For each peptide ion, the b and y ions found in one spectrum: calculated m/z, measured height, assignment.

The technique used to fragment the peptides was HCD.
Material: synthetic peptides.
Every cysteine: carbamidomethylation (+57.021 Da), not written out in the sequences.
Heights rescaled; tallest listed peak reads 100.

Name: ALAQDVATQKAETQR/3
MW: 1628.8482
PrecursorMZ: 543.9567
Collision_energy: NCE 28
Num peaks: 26
175.119 1 y1
185.128 21 b2
256.166 4 b3
303.178 1 y2
366.704 1 y6^2
384.224 1 b4
404.225 2 y3
430.733 1 y7^2
481.257 3 y8^2
499.251 1 b5
516.775 7 y9^2
533.268 2 y4
566.309 8 y10^2
598.320 1 b6
604.305 4 y5
623.823 26 y11^2
669.357 1 b7
687.852 24 y12^2
723.371 100 y13^2
732.400 2 y6
779.913 2 y14^2
860.458 1 y7
961.506 2 y8
1032.543 2 y9
1131.612 1 y10
1246.639 1 y11

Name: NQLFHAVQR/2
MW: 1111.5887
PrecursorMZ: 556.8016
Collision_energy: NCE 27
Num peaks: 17
175.119 15 y1
243.109 89 b2
303.178 9 y2
305.675 7 y5^2
356.193 51 b3
379.209 8 y6^2
435.751 29 y7^2
473.283 36 y4
499.780 16 y8^2
503.261 13 b4
610.342 80 y5
640.320 14 b5
711.357 7 b6
757.410 100 y6
810.426 7 b7
870.494 80 y7
938.484 6 b8

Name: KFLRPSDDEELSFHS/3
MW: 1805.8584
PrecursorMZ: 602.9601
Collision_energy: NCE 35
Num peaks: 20
106.050 33 y1
243.109 100 y2
276.171 10 b2
390.177 16 y3
477.209 19 y4
480.251 11 b8^2
544.772 13 b9^2
545.356 6 b4
590.293 12 y5
609.293 21 b10^2
665.836 12 b11^2
709.352 9 b12^2
719.336 5 y6
766.355 21 y13^2
839.889 37 y14^2
844.468 6 b7
848.378 5 y7
959.495 7 b8
963.405 5 y8
1217.580 9 b10

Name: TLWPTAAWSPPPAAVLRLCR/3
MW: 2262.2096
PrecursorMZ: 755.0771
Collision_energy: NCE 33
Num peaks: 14
175.119 20 y1
215.139 18 b2
401.218 5 b3
576.837 10 y10^2
625.364 79 y11^2
668.880 60 y12^2
761.919 55 y13^2
797.438 40 y14^2
832.956 24 y15^2
883.480 26 y16^2
932.007 100 y17^2
1025.046 7 y18^2
1152.667 2 y10
1249.720 6 y11

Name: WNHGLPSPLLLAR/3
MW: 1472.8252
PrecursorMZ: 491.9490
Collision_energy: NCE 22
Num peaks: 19
175.119 5 y1
236.666 3 y4^2
246.156 9 y2
341.734 100 y6^2
353.177 8 b6^2
359.240 31 y3
396.693 15 b7^2
433.777 17 y8^2
445.219 25 b8^2
472.324 60 y4
501.761 11 b9^2
558.303 10 b10^2
585.408 25 y5
587.359 5 y11^2
608.294 27 b5
682.461 47 y6
769.493 8 y7
792.379 21 b7
1002.516 8 b9

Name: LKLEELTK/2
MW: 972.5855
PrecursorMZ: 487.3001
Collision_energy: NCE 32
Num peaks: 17
147.113 10 y1
242.186 17 b2
248.160 17 y2
307.181 1 b5^2
355.270 6 b3
361.245 9 y3
366.711 1 y6^2
414.247 1 b7^2
430.758 45 y7^2
484.313 1 b4
490.287 11 y4
613.356 4 b5
619.330 19 y5
726.440 1 b6
732.414 100 y6
827.487 1 b7
860.509 12 y7

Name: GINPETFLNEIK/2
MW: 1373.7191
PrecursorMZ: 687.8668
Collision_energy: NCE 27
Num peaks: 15
147.113 11 y1
171.113 33 b2
260.197 10 y2
285.156 33 b3
389.239 4 y3
503.282 14 y4
545.793 84 y9^2
602.814 44 y10^2
612.299 3 b6
616.366 13 y5
763.435 16 y6
864.483 23 y7
993.525 11 y8
1090.578 100 y9
1204.621 10 y10

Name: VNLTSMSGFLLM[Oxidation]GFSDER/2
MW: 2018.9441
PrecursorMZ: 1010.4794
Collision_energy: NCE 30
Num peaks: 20
175.119 32 y1
214.119 100 b2
304.162 62 y2
327.203 38 b3
419.188 7 y3
428.250 8 b4
506.221 33 y4
646.323 5 b6
653.289 5 y5
710.310 61 y6
857.346 41 y7
970.430 43 y8
1083.514 39 y9
1230.582 17 y10
1287.604 25 y11
1310.648 47 b12
1374.636 44 y12
1505.676 8 y13
1592.708 21 y14
1693.756 8 y15

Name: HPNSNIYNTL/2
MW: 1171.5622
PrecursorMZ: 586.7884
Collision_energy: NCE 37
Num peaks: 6
132.102 59 y1
233.150 45 y2
235.119 90 b2
550.237 72 b5
663.321 100 b6
826.384 29 b7

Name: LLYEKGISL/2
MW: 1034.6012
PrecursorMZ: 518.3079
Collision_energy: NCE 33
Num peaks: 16
132.102 19 y1
219.134 29 y2
227.175 45 b2
389.239 1 y4
390.239 3 b3
405.224 2 y7^2
461.766 1 y8^2
517.334 45 y5
519.281 2 b4
646.377 26 y6
647.376 8 b5
704.398 20 b6
809.440 100 y7
817.482 5 b7
904.514 5 b8
922.524 19 y8

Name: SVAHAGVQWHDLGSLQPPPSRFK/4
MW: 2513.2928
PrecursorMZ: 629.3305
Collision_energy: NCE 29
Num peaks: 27
147.113 9 y1
187.108 6 b2
258.145 4 b3
317.687 3 y5^2
357.210 2 y9^3
366.214 26 y6^2
395.204 6 b4
414.740 100 y7^2
466.241 8 b5
523.262 8 b6
537.267 5 b10^2
594.781 14 b11^2
607.338 2 y11^2
622.331 6 b7
634.367 36 y5
651.323 12 b12^2
679.834 24 b13^2
723.350 65 b14^2
731.420 56 y6
750.389 10 b8
779.892 22 b15^2
789.923 4 y14^2
828.473 86 y7
843.921 40 b16^2
936.469 3 b9
996.526 2 y17^2
1073.528 4 b10

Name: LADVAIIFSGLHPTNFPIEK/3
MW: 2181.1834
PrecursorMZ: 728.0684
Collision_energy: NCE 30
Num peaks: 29
147.113 12 y1
185.128 48 b2
276.155 18 y2
300.155 100 b3
399.224 32 b4
470.261 39 b5
486.292 29 y4
541.785 10 y9^2
583.345 15 b6
626.838 8 y11^2
633.361 5 y5
670.354 22 y12^2
696.429 3 b7
743.888 61 y13^2
747.404 6 y6
800.430 94 y14^2
848.451 69 y7
848.956 29 b16^2
856.972 70 y15^2
892.491 84 y16^2
942.025 16 y17^2
945.504 55 y8
999.538 43 y18^2
1035.057 16 y19^2
1082.563 22 y9
1252.668 7 y11
1339.700 9 y12
1486.769 10 y13
1599.853 4 y14